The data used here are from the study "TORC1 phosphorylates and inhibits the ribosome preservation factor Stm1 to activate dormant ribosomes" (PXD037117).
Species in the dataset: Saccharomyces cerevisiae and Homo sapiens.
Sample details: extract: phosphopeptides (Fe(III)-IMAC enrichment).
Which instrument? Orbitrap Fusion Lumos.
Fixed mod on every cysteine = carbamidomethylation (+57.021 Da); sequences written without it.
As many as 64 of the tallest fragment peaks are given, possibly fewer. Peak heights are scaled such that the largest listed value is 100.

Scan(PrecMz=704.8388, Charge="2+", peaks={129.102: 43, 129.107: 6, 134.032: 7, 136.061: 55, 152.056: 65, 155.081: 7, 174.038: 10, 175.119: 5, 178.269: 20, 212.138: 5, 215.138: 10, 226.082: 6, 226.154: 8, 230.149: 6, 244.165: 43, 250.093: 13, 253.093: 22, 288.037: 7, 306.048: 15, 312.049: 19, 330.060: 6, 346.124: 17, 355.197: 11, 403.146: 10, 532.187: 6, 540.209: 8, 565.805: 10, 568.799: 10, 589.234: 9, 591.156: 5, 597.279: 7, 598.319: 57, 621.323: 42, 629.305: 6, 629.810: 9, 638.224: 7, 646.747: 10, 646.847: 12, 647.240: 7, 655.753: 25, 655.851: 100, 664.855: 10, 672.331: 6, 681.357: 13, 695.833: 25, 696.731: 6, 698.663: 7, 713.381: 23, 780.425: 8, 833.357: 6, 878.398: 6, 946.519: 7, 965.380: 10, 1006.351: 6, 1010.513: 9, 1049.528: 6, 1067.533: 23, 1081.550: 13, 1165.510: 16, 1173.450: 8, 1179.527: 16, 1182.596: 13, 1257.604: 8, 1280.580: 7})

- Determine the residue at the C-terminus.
  Lysine, written K.

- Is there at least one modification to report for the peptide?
  Yes, it bears phosphorylation on T7.

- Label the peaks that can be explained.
  precursor-H3PO4^2+ 655.85, y5 598.32, y1-H2O 129.10, y2 244.17, precursor-H2O^2+ 695.83, b7-H3PO4 713.38, b10-H3PO4 1067.53, b10 1165.51, y10 1179.53, y11-H3PO4 1182.60, y10-H3PO4 1081.55, y6-H3PO4 681.36, y3-H2O 355.20, y9-H3PO4 1010.51, y7-H3PO4 780.43, y2-H2O 226.15, y11 1280.58, b2 230.15, y7 878.40, b2-H2O 212.14

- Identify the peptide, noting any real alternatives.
  KTATEVT[+79.9663]PQEPK (very strong)

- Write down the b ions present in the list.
  b2 and b10.

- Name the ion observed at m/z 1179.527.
  It is y10 at m/z 1179.527: the last 10 residues (ATEVTPQEPK), charge 1+.

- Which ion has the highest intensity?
  m/z 655.851 represents precursor-H3PO4^2+, namely the whole peptide after loss of phosphoric acid.